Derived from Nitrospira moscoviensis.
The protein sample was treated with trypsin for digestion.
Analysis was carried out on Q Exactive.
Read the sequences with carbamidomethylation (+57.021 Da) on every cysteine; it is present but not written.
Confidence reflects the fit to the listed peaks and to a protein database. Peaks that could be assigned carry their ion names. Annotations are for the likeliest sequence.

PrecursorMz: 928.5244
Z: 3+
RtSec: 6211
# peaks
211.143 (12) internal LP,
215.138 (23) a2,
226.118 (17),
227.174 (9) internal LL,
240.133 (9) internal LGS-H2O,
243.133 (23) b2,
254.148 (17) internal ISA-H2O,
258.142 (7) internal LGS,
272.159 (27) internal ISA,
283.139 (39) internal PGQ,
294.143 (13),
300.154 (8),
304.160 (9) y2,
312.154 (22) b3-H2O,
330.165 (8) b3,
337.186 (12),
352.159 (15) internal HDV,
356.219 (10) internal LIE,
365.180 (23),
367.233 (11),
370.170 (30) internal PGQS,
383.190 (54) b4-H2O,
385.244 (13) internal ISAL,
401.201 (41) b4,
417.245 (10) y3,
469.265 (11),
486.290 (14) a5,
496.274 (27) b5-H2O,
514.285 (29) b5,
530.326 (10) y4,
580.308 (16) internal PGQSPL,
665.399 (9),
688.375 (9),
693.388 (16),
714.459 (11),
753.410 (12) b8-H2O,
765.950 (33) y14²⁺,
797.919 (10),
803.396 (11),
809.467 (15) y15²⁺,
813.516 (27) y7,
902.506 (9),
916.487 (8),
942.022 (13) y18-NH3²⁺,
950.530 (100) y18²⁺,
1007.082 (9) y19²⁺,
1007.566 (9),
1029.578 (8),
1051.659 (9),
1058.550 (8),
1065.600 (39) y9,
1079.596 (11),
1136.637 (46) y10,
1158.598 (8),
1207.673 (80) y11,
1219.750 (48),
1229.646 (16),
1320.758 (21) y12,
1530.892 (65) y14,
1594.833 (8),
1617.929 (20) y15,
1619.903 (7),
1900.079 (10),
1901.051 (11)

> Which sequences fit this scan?
1. EISALLGSLPGQSPLIAAHDVALLIER, probability 99%